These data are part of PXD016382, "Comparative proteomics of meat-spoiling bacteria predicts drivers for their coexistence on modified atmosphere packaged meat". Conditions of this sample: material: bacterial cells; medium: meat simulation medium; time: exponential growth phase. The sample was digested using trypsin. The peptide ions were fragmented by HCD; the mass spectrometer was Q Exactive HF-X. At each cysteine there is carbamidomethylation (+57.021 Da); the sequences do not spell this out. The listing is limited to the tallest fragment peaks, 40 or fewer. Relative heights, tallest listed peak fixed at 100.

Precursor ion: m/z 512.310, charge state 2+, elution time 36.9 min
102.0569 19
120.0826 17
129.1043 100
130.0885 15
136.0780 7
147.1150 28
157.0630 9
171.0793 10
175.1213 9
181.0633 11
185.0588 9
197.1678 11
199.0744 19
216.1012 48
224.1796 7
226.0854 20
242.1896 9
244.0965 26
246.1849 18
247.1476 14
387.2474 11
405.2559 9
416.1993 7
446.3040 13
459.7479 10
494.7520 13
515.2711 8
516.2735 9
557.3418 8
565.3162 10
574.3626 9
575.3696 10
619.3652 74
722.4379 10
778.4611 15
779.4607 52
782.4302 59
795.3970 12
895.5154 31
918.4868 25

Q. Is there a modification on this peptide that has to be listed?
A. No, none to report.

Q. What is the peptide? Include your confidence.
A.
* KLYPAIYR (confidence 98%)

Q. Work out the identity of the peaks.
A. y5 619.3652; y6 782.4302; y7 895.5154; b3-H2O 387.2474; y1 175.1213; b3 405.2559; b2 242.1896; Y immonium 136.0780; b2-H2O 224.1796